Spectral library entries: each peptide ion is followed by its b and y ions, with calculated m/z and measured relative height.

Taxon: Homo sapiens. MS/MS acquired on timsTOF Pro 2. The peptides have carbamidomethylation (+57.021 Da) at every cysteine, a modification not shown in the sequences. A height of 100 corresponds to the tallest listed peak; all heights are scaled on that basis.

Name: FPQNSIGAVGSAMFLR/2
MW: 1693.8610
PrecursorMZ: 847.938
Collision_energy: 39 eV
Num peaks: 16
288.20 100 y2
435.27 95 y3
487.23 77 b4
574.26 13 b5
687.35 96 b6
724.38 51 y6
781.40 89 y7
815.40 70 b8
880.47 76 y8
914.47 65 b9
951.51 89 y9
1008.53 61 y10
1058.53 88 b11
1121.61 73 y11
1129.56 42 b12
1450.75 52 y14

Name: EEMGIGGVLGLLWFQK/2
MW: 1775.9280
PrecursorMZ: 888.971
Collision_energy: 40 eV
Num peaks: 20
259.09 42 b2
390.13 84 b3
422.24 50 y3
447.15 51 b4
560.24 71 b5
608.32 100 y4
617.26 50 b6
721.40 56 y5
773.35 17 b8
834.49 39 y6
886.43 22 b9
891.51 25 y7
1004.59 62 y8
1056.54 23 b11
1103.66 8 y9
1160.68 34 y10
1169.62 43 b12
1217.70 41 y11
1330.79 31 y12
1518.85 34 y14

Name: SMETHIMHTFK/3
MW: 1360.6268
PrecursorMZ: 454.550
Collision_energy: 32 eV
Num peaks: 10
294.18 100 y2
350.16 26 b6^2
395.23 10 y3
457.24 66 y7^2
532.29 39 y4
663.33 12 y5
699.31 61 b6
776.41 75 y6
913.47 34 y7
1014.52 29 y8

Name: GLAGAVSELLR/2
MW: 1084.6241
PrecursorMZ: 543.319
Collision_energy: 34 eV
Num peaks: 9
242.15 31 b3
288.20 29 y2
401.29 13 y3
530.33 17 y4
617.36 100 y5
716.43 38 y6
787.47 14 y7
844.49 64 y8
915.53 67 y9

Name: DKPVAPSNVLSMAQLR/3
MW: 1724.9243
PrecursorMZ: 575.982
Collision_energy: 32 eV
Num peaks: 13
309.67 20 y5^2
405.21 52 b8^2
416.26 50 y3
440.25 72 b4
487.30 43 y4
511.29 38 b5
618.34 72 y5
695.37 46 b7
705.37 100 y6
809.42 66 b8
818.46 40 y7
908.48 33 b9
917.52 24 y8

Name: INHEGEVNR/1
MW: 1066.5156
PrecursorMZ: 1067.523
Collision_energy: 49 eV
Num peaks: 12
365.19 100 b3
388.23 80 y3
494.24 94 b4
517.27 99 y4
551.26 33 b5
574.29 70 y5
680.30 63 b6
703.34 34 y6
779.37 67 b7
840.40 85 y7
893.41 59 b8
954.44 61 y8

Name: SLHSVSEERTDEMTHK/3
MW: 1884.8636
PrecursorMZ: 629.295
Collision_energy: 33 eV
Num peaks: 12
284.17 40 y2
338.18 53 b3
425.21 65 b4
573.76 47 y9^2
645.30 100 y5
681.80 90 y11^2
731.34 26 y12^2
774.85 62 y13^2
801.86 51 b14^2
843.38 71 y14^2
1017.48 40 y8
1025.50 23 b9

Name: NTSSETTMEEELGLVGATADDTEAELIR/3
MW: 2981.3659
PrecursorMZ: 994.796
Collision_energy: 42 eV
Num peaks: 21
288.20 80 y2
390.16 59 b4
601.37 56 y5
652.82 58 y12^2
721.30 13 b7
730.41 62 y6
730.86 72 y14^2
831.46 52 y7
872.46 100 y17^2
946.48 48 y8
981.38 39 b9
1061.51 10 y9
1110.43 47 b10
1132.55 44 y10
1232.59 36 y23^2
1233.60 46 y11
1304.63 40 y12
1361.65 43 y13
1409.57 26 b13
1460.72 45 y14
1621.73 58 b15

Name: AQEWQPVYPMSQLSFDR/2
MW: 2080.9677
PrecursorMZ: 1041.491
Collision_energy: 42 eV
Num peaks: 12
329.15 100 b3
515.22 48 b4
637.33 57 y5
643.28 56 b5
839.40 46 b7
852.42 53 y7
983.46 91 y8
1002.47 47 b8
1080.51 21 y9
1243.58 10 y10
1342.65 11 y11
1439.70 46 y12

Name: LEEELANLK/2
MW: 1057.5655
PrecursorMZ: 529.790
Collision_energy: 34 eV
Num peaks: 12
243.13 69 b2
260.20 93 y2
372.18 70 b3
374.24 51 y3
445.28 47 y4
558.36 84 y5
614.30 100 b5
685.34 92 b6
687.40 92 y6
799.38 56 b7
816.45 84 y7
945.49 56 y8

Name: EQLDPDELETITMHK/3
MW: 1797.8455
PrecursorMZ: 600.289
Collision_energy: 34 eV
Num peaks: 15
284.17 90 y2
415.21 90 y3
486.22 44 b4
516.26 29 y4
583.27 25 b5
629.34 79 y5
657.32 71 y11^2
698.30 41 b6
714.84 52 y12^2
730.39 73 y6
827.34 85 b7
859.43 100 y7
972.52 56 y8
1216.59 10 y10
1313.64 19 y11

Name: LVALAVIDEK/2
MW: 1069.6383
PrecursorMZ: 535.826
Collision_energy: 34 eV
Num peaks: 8
391.18 100 y3
468.32 21 b5
504.27 90 y4
603.33 59 y5
674.37 54 y6
787.46 33 y7
858.49 71 y8
957.56 43 y9

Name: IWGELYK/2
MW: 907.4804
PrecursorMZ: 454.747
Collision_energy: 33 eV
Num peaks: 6
300.17 64 b2
310.18 76 y2
423.26 65 y3
486.23 74 b4
609.32 77 y5
795.40 100 y6

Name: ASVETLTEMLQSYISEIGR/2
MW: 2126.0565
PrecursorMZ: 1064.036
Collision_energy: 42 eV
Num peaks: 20
232.14 88 y2
474.27 76 y4
488.24 51 b5
561.30 100 y5
601.32 74 b6
674.38 33 y6
702.37 45 b7
831.41 47 b8
837.45 70 y7
924.48 96 y8
962.45 10 b9
1052.54 55 y9
1075.53 38 b10
1165.62 68 y10
1203.59 47 b11
1290.62 21 b12
1296.66 10 y11
1425.70 10 y12
1526.75 46 y13
1566.77 24 b14